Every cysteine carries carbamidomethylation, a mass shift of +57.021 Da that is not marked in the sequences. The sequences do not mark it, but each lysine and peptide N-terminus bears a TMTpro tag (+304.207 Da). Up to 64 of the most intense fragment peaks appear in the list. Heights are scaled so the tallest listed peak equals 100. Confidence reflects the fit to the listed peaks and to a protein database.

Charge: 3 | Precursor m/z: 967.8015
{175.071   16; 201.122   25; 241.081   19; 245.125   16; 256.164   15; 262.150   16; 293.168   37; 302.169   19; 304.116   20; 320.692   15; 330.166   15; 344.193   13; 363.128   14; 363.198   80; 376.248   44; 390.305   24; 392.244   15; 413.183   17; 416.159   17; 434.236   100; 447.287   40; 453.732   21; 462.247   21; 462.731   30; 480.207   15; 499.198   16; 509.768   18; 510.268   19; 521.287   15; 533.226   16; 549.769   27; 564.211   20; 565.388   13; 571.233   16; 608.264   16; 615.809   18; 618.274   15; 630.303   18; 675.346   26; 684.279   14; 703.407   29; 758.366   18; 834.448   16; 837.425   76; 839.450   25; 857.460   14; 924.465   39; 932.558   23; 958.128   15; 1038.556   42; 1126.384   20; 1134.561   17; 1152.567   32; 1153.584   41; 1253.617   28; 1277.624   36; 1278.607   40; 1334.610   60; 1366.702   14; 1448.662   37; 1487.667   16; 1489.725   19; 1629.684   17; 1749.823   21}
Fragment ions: 262.150 (y2 +SR), 363.198 (y3 +T), 434.236 (y4 +A), 703.407 (y7 +VAV), 834.448 (y8 +M), 1334.610 (y13), 1448.662 (y14 +N), 1749.823 (y17 +TLS), 376.248 (b1 +A), 447.287 (b2 +A), 837.425 (b6), 924.465 (b7 +S), 1152.567 (b9 +LD), 1253.617 (b10 +T), 1366.702 (b11 +L), 245.125 (y2-NH3), 1134.561 (b9-H2O), 175.071 (internal-SS), 201.122 (internal-SL), 302.169 (internal-TLS), 304.116 (internal-STD), 330.166 (internal-LDT)
Putative IDs:
1. AASSTDSLDTLSNGPEGCMVAVATSR	99%
Calculated monoisotopic mass: 2900.3816 Da
Precursor error: +0.4 ppm
Intensity explained: 47%
Bonds covered: 14 of 25
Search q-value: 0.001
Peptide ends: one end was not made by the enzyme
Stretches of unproven order: S3-D6, L8-D9, G14-C18, V20-V22, S25-R26

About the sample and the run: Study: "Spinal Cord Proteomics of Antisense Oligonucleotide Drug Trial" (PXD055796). Sample origin: Homo sapiens. Experimental condition: run type: fraction series; material: spinal cord tissue; extract: high-pH reversed-phase peptide fraction; fraction: 57. For digestion, trypsin was used. Recorded with HCD fragmentation (instrument: Orbitrap Astral).